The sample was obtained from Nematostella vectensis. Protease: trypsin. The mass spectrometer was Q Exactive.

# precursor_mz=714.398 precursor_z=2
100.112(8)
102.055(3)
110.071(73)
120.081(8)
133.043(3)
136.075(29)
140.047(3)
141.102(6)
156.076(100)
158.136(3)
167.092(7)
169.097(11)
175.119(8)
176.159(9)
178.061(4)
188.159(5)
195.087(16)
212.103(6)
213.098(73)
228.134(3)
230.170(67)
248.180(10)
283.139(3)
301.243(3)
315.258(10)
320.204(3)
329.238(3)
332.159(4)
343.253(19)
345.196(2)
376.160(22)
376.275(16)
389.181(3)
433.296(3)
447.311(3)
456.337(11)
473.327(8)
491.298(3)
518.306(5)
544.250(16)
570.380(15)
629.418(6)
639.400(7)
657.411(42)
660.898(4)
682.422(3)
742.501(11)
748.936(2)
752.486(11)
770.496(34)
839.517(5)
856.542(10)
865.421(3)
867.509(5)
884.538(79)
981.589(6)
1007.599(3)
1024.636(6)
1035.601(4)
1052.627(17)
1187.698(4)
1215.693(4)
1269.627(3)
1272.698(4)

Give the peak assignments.
110.071 (imm H), 136.075 (imm Y), 141.102 (internal PA-CO), 156.076 (y1), 169.097 (internal PA), 195.087 (y2-H2O), 212.103 (internal NP), 213.098 (y2), 228.134 (internal LN), 230.170 (whole tag), 283.139 (internal NPA), 315.258 (a1), 332.159 (internal PAY), 343.253 (b1), 376.160 (y3), 389.181 (internal PAYG), 456.337 (b2), 544.250 (y5), 570.380 (b3), 629.418 (a4), 639.400 (b4-H2O), 657.411 (b4), 742.501 (a5), 752.486 (b5-H2O), 770.496 (b5), 856.542 (a6), 867.509 (b6-NH3), 884.538 (b6), 981.589 (b7), 1024.636 (a8), 1035.601 (b8-NH3), 1052.627 (b8), 1187.698 (a9), 1215.693 (b9)

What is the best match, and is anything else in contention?
1. (tmt)-LLNSLNPAYGH [high, 99%]